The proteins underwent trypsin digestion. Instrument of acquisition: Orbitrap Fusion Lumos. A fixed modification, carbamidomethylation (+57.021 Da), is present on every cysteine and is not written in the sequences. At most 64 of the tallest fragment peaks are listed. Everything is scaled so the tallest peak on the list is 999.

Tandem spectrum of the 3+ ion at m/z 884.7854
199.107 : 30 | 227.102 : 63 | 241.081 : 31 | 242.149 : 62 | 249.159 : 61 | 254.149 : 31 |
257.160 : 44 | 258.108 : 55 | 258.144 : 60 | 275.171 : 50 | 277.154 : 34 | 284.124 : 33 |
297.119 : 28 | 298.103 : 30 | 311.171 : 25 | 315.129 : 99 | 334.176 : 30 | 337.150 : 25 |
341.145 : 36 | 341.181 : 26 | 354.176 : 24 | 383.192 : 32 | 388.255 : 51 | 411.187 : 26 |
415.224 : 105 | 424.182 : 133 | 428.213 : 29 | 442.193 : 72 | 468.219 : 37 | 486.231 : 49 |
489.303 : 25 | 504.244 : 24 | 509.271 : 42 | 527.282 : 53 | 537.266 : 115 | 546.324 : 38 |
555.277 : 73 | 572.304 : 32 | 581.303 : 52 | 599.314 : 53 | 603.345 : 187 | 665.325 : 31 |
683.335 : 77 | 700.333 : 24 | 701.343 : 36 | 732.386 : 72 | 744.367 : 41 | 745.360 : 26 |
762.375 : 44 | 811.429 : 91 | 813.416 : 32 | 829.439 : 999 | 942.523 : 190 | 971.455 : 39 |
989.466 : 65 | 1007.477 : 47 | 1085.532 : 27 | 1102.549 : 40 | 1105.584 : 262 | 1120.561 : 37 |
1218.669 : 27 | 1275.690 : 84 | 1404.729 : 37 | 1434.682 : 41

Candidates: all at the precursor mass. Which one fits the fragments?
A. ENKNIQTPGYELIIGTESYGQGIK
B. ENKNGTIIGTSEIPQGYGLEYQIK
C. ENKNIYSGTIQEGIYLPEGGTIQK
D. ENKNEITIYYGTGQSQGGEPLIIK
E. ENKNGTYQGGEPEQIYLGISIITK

Option C: ENKNIYSGTIQEGIYLPEGGTIQK. Matching the b and y ions to the spectrum gives 2 for A, 2 for B, 20 for C, 1 for D and 2 for E.

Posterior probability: 0.99
Explained peaks: 199.107 = internal PE-CO | 227.102 = internal PE | 242.149 = internal IQ | 249.159 = internal IY-CO | 257.160 = y2-H2O | 258.108 = internal QE | 258.144 = y2-NH3 | 275.171 = y2 | 277.154 = internal IY | 284.124 = internal PEG | 297.119 = internal QEG-H2O | 315.129 = internal QEG | 334.176 = internal GIY | 341.145 = internal PEGG | 354.176 = b3-H2O | 388.255 = y3 | 415.224 = y8 2+ | 428.213 = internal IQEG | 442.193 = internal PEGGT | 468.219 = b4-H2O | 486.231 = b4 | 489.303 = y4 | 504.244 = b9 2+ | 546.324 = y5 | 555.277 = internal PEGGTI | 581.303 = b5-H2O | 599.314 = b5 | 603.345 = y6 | 732.386 = y7 | 744.367 = b6-H2O | 762.375 = b6 | 811.429 = y8-H2O | 829.439 = y8 | 942.523 = y9 | 989.466 = b9-H2O | 1007.477 = b9 | 1102.549 = b10-H2O | 1105.584 = y10 | 1120.561 = b10 | 1218.669 = y11 | 1275.690 = y12 | 1404.729 = y13 | 1434.682 = b13